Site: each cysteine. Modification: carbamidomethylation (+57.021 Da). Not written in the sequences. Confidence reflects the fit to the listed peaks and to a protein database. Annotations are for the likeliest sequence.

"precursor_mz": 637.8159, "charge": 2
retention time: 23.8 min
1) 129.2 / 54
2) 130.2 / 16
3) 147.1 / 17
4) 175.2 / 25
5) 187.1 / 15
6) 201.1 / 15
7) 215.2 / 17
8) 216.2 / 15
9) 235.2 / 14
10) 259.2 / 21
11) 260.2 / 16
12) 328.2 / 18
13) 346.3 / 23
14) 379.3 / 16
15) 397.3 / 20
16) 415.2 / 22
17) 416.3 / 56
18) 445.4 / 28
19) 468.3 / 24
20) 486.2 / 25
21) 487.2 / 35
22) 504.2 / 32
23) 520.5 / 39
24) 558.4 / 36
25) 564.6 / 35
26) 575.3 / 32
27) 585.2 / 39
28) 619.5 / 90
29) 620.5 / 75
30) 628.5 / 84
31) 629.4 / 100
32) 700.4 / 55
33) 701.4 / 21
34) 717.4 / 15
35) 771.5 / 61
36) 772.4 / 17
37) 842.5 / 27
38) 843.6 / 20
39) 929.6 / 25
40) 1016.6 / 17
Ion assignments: 129.2 y1-H2O, 147.1 y1, 259.2 b2, 328.2 b3-H2O, 346.3 b3, 415.2 b4-H2O, 416.3 y4, 486.2 b5-H2O, 487.2 y5, 504.2 b5, 558.4 y6, 575.3 b6, 628.5 precursor-H2O(2+), 629.4 y7, 700.4 y8, 701.4 y8 iso1, 717.4 b8, 771.5 y9, 772.4 y9 iso1, 842.5 y10, 929.6 y11, 1016.6 y12
Possible identities:
1) [Acetyl]-TDSSAAAAAAPATK [moderate]

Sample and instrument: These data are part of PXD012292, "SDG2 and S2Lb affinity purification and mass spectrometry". The specimen is from Arabidopsis thaliana. Recorded for this sample: material: seedlings; time: 10 days old. Protein digestion was performed with trypsin. Mass spectrometer used: Orbitrap Fusion. Fragment m/z values are accurate only to about 0.5.